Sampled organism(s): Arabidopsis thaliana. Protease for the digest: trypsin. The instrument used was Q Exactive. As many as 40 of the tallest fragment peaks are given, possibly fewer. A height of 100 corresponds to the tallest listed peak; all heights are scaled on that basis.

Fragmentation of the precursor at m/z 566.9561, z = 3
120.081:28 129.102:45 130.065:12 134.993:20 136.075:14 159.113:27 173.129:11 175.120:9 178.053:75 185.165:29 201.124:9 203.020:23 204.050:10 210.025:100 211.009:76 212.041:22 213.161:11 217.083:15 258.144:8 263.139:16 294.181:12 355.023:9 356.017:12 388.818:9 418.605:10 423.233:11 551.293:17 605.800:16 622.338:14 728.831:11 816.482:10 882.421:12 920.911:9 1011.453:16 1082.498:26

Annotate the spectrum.
- 185.165: a2
- 120.081: imm F
- 1082.498: y9
- 551.293: y4
- 605.800: y10++
- 1011.453: y8
- 622.338: y5
- 882.421: y7
- 423.233: y3
- 213.161: b2
- 175.120: y1

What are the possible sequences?
1) LVFEKAEEMAQTFR [0.99]